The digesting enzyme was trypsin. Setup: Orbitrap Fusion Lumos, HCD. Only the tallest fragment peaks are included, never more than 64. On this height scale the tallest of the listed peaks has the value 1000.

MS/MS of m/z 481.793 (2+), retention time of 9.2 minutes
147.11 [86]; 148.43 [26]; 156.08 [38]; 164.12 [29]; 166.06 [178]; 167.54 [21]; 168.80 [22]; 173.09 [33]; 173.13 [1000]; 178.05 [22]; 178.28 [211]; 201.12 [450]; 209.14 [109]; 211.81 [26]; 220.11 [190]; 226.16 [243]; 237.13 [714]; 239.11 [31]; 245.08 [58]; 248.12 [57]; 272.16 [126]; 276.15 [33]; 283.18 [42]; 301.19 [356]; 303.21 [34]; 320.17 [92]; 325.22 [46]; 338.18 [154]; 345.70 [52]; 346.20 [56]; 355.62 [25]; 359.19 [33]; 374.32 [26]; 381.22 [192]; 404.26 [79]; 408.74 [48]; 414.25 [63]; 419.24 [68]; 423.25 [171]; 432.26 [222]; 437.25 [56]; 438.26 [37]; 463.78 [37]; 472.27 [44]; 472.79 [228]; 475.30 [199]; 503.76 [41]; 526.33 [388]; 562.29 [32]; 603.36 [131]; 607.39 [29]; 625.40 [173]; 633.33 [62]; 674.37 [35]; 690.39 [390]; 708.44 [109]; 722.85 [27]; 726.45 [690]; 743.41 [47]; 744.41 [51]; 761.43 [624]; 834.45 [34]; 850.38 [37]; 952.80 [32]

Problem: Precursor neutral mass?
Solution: The neutral mass is 961.571 Da, from (m/z − 1.00728) × 2.

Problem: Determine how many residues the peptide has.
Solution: The peptide has 9 residues.

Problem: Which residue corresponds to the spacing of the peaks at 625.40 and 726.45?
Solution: The observed gap, 101.05, agrees with the residue mass of threonine (T), 101.05.

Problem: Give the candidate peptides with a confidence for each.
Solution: VHTVPKPGK (prob. 0.99)

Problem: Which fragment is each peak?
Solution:
  147.11 y1 +K
  301.19 y3 +PG
  526.33 y5 +PK
  625.40 y6 +V
  726.45 y7 +T
  432.26 y8²⁺ +H
  237.13 b2 +VH
  338.18 b3 +T
  437.25 b4 +V
  408.74 b8²⁺
  283.18 y3-H2O
  708.44 y7-H2O
  423.25 y8-H2O²⁺
  320.17 b3-H2O
  419.24 b4-H2O
  209.14 a2
  472.79 precursor-H2O²⁺
  226.16 internal-PK
  239.11 internal-HT
  325.22 internal-VPK
Likely interfering peptide: SLASQATRK (2+), giving b2 201.12, b3 272.16, y2 303.21, b4 359.19, y3 404.26, y4 475.30, y5 603.36, y6 690.39, y7 761.43